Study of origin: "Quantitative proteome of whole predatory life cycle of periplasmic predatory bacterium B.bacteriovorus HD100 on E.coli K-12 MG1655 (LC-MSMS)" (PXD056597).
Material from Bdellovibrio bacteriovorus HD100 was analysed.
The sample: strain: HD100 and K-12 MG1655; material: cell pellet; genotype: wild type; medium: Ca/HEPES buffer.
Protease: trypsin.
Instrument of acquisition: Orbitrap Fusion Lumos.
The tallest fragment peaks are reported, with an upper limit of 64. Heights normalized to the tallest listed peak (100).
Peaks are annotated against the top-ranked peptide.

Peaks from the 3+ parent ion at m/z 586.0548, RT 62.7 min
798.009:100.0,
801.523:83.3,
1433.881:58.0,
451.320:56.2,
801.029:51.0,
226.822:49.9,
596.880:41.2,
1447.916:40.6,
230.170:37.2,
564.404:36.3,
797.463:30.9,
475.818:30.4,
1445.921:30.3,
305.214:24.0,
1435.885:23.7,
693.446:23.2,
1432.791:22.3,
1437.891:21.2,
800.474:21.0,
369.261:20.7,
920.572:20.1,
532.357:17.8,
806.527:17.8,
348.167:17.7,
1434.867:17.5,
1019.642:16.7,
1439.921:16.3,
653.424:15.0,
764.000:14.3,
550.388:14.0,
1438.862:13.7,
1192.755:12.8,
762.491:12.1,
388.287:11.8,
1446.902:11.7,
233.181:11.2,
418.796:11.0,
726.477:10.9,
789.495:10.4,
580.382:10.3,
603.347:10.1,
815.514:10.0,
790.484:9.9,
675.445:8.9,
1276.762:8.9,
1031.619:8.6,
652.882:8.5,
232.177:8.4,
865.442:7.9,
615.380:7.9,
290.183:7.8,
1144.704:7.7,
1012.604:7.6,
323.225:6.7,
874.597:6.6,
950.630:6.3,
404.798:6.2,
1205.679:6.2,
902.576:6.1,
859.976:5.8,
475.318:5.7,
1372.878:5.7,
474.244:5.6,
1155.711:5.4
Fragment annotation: 305.214 is cleaved tag | 369.261 is b1++ | 418.796 is b2++ | 451.320 is y1+ | 475.818 is b3++ | 532.357 is b4++ | 564.404 is y2+ | 580.382 is p-NH3+++ | 596.880 is b5++ | 653.424 is b6++ | 693.446 is y3+ | 806.527 is y4+ | 920.572 is y5+ | 950.630 is b3+ | 1019.642 is y6+ | 1192.755 is b5+
Assignment: [+304.2071]-K[+304.2071]VNLELK[+304.2071], confident, 99%
Chemical formula: C62[13C]21H145N13[15N]6O20
Precursor mass error: -0.8 ppm
Bond coverage: 6 of 6
Protein match: Uncharacterized protein (Bd3460, Q6MHS9)
Location: 86-92